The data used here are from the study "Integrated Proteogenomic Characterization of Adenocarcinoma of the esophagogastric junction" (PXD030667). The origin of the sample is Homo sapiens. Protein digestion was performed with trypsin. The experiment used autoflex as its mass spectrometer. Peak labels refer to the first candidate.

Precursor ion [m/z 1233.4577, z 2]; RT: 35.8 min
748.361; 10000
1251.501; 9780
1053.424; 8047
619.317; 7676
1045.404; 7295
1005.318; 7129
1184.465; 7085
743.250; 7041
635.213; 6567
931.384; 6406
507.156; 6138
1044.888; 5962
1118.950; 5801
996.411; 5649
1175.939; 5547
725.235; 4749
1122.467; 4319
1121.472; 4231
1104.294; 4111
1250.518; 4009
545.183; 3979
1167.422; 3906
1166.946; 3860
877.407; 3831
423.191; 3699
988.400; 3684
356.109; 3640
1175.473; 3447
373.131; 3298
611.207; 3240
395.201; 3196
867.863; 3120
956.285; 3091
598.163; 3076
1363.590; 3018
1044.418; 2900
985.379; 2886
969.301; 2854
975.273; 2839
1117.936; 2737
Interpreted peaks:
507.156,y(4)
635.213,y(5)
1175.939,y(20)++
423.191,b(4)
619.317,b(6)
748.361,b(7)
877.407,b(8)
1121.472,b(10)
1250.518,b(11)
1363.590,b(12)
1044.888,b(18)++
1166.946,b(20)++
1005.318,y(9)-H3PO4
1167.422,y(20)-NH3++
931.384,b(17)-H3PO4++
1053.424,b(19)-H3PO4++
1117.936,b(20)-H3PO4++
395.201,a(4)
1184.465,precursor-H3PO4++
1122.467,b(10) isotope
Best match: DLGHPVEEEDELES[+79.9663]GDQEDED (very high, 99%)
Theoretical neutral mass: 2464.8915 Da
Share of listed intensity explained: 55%
Bonds covered: 12 of 20
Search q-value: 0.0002
Organism: Homo sapiens
Peptide ends: one end was not made by the enzyme